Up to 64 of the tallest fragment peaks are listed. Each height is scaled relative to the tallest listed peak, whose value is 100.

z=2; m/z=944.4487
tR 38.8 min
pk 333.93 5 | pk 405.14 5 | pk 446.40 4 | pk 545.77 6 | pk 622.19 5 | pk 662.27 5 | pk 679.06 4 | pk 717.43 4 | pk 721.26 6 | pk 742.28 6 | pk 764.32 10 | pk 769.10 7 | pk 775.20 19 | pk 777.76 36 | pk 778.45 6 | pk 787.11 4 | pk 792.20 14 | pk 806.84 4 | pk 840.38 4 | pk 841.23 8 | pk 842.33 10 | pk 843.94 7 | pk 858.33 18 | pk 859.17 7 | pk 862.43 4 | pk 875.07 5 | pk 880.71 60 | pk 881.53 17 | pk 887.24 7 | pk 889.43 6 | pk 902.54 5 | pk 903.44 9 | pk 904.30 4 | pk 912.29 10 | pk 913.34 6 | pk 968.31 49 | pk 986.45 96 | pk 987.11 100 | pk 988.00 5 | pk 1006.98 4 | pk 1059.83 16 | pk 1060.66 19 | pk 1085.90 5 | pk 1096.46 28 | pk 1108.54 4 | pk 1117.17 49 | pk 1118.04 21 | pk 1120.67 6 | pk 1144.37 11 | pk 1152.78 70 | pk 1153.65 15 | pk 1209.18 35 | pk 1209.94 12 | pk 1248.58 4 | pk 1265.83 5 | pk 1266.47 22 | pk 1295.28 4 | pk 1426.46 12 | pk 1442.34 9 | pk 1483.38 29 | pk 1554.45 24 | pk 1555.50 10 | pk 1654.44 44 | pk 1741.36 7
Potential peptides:
#1 [Carbamidomethyl]-YLAGC[Carbamidomethyl]GLQSC[Carbamidomethyl]QM[Oxidation]LVSK (confidence 0.70)
#2 another sequence or form (confidence 0.30)
Observed mass: 1886.883 Da
Fragment annotation: 333.93 b2, 405.14 b3, 622.19 b5, 679.06 b6, 721.26 y6, 742.28 y13²⁺, 764.32 a7, 775.20 b7-NH3, 777.76 y14²⁺, 792.20 b7, 903.44 b8-NH3, 904.30 b8-NH3 isotope, 968.31 y8, 1096.46 y9, 1209.18 y10, 1248.58 y11-H2O, 1266.47 y11, 1295.28 b11, 1426.46 y12, 1442.34 b12, 1483.38 y13, 1554.45 y14, 1654.44 b14

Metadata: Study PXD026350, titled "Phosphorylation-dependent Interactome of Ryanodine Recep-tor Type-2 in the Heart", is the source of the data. Material from Mus musculus was analysed. Conditions of this sample: material: heart ventricle lysate. Protein cleavage by trypsin. How were the spectra acquired? On LTQ Orbitrap Discovery, using CID. MS2 resolution: low (0.5 m/z tolerance).